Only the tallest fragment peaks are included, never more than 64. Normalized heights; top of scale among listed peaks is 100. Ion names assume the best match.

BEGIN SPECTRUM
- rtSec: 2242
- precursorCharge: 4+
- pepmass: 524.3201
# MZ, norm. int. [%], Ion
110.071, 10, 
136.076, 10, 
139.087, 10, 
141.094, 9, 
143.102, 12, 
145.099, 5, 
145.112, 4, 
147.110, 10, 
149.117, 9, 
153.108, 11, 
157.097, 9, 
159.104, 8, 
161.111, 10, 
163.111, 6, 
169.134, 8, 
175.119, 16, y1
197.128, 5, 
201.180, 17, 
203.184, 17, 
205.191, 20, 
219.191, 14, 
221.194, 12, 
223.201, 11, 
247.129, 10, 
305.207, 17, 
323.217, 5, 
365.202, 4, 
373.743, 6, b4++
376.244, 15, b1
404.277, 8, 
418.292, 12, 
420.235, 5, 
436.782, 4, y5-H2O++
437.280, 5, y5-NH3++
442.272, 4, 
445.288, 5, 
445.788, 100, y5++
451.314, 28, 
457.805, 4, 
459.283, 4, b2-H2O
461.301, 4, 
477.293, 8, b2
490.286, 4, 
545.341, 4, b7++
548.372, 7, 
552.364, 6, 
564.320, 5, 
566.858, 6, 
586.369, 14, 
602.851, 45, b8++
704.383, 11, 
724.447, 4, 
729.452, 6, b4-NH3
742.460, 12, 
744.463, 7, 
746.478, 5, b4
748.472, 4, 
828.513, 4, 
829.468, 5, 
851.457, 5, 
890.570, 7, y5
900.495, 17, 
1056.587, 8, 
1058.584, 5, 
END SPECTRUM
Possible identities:
- (+304.21)-ATIRPVFDPSK(+304.21)VR - 99%
PTMs: an iTRAQ 8-plex tag on the N-terminus and an iTRAQ 8-plex tag on K11 | Theoretical neutral mass: 2093.2571 Da | Explained intensity: 33% | Bond coverage: 6 of 12

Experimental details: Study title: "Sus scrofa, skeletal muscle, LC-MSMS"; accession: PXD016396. The material is from Sus scrofa domesticus. Recorded for this sample: run type: fraction series; strain: Duroc x Landrace x Large White crossbred; material: longissimus dorsi skeletal muscle; multiplexed diets: control (1.31% lysine), lysine deficiency (0.83% lysine), lysine rescue, pooled reference; fraction: 12. Enzyme: trypsin. Acquired on Orbitrap Fusion with HCD.